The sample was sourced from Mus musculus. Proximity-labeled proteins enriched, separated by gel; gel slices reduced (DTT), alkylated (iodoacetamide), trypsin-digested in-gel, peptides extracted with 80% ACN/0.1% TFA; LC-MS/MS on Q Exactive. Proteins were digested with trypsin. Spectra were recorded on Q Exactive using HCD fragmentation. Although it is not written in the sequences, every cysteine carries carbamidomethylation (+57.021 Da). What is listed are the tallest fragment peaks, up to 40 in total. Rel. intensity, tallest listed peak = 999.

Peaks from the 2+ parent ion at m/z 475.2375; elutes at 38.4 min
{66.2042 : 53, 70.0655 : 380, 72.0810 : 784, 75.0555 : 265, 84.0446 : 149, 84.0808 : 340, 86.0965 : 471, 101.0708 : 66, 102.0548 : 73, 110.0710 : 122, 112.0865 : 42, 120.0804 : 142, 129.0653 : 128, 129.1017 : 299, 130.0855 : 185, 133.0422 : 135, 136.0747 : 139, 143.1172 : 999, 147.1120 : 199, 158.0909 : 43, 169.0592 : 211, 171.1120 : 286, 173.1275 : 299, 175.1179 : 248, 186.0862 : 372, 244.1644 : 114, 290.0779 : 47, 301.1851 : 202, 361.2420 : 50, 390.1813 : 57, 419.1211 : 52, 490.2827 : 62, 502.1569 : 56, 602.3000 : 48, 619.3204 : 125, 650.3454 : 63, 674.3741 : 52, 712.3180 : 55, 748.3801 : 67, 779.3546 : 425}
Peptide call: AVCEETLK, probability 0.99
Formula: C39H68N10O15S
Precursor error: +1.9 ppm
Intensity explained: 61%
Bonds covered: 5 of 7
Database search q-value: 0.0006
Source protein: Citramalyl-CoA lyase, mitochondrial (Clybl, Q8R4N0)
Residues: 179-186
Precursor neutral mass: 948.460 Da
Assignments: immonium V (72.0810), immonium E-H2O (84.0446), immonium K-NH3 (84.0808), immonium L/I (86.0965), immonium E (102.0548), y1-H2O (129.1017), y1-NH3 (130.0855), immonium C(cam) (133.0422), a2 (143.1172), y1 (147.1120), b2 (171.1120), int(CE) (290.0779), y3 (361.2420), y6²⁺ (390.1813), int(CEE) (419.1211), y4 (490.2827), y5-NH3 (602.3000), y5 (619.3204), y6 (779.3546)